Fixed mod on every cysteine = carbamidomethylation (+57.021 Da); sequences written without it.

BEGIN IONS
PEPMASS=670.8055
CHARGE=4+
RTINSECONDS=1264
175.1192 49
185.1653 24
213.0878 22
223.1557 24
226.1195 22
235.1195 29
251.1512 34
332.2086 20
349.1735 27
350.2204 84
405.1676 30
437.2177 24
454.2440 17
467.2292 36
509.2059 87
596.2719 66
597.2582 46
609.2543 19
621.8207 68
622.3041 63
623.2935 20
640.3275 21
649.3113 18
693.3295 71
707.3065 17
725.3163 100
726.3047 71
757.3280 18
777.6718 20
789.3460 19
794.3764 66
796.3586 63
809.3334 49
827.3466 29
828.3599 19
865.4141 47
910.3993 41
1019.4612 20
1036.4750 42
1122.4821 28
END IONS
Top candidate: LVHPTDKYSNKDCPDNAEEYER
ID confidence: 90%
Precursor mass error: +2.2 ppm
Explained intensity: 38%
Backbone bonds with an ion: 8 of 21
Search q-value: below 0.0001
Protein: Cytoplasmic FMR1-interacting protein 1 (Cyfip1, Q7TMB8)
Location: 416-437
Matched peaks: y1+ +R = 175.12, y3+ +YE = 467.23, y4+ +E = 596.27, y5+ +E = 725.32, y6+ +A = 796.36, y7+ +N = 910.40, y9+ +PD = 1122.48, y19+++ = 777.67, b3+ +LVH = 350.22, y5-H2O+ = 707.31, b3-H2O+ = 332.21, a2+ = 185.17, internal PD = 213.09, internal HP = 235.12
Likely interfering peptide: HLDACETM[+15.9949]GNATAICSDK [z=3] - b2+ = 251.15, y3+ = 349.17, b4+ = 437.22, y4+ = 509.21, y6+ = 693.33, y7+ = 794.38, b7+ = 827.35, y8+ = 865.41, y10+ = 1036.48

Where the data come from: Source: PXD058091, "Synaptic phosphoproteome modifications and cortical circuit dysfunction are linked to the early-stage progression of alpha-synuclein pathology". The sample derives from Mus musculus. Recorded for this sample: strain: C57; material: sensorimotor cortex homogenate; treatment: alpha-synuclein preformed fibrils; time: 3 months post-injection; extract: phosphopeptide enrichment (PolyMAC). Digest: trypsin. Acquisition: HCD on Orbitrap Fusion Lumos.